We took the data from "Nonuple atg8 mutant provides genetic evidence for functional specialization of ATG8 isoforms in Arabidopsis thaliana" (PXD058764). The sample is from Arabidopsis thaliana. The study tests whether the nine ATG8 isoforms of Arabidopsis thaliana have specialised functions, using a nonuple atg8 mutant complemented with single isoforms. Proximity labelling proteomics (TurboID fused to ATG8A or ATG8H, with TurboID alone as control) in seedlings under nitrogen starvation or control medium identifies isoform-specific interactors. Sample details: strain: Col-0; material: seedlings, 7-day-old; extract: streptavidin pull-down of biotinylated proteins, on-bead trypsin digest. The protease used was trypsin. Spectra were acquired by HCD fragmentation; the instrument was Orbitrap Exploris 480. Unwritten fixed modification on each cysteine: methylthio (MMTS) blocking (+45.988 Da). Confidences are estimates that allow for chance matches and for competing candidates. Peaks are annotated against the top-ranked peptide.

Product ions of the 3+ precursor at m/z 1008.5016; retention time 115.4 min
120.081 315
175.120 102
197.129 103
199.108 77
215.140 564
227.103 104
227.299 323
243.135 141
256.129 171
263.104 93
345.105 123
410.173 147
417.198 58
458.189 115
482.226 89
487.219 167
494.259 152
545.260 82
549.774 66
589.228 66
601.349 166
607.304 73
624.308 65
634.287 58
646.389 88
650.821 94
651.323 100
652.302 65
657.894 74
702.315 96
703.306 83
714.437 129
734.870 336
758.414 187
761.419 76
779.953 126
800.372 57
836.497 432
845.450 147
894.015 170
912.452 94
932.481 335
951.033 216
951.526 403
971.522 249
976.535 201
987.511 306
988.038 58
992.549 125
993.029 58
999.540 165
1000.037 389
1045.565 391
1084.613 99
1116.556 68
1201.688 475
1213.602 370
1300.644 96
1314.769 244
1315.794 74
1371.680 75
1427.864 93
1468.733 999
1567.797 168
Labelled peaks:
646.389 → y5
761.419 → y6 +D
987.511 → y8 +PE
494.259 → y8++
1116.556 → y9 +E
1213.602 → y10 +P
607.304 → y10++
1300.644 → y11 +S
650.821 → y11++
1371.680 → y12 +A
1468.733 → y13 +P
734.870 → y13++
1567.797 → y14 +V
243.135 → b2 +EI
652.302 → b5 +FDF
912.452 → b7 +FL
549.774 → y9-H2O++
487.219 → b4-H2O
634.287 → b5-H2O
215.140 → a2
624.308 → a5
256.129 → internal PAS
410.173 → internal FDF
417.198 → internal DSTI
482.226 → internal PASPE
120.081 → F immonium
651.323 → y11++ isotope
Putative IDs:
#1 EIFDFFLQDSTIVPASPEPEDTELRK (90%)
Chemical formula: C137H207N31O46 | Calculated mass: 3022.4811 Da | Share of listed intensity explained: 44% | Bonds covered: 12 of 25 | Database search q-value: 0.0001 | Residues whose order the peaks leave open: E1-I2, F3-F5, F6-L7, Q8-I12, P19-E20, T22-K26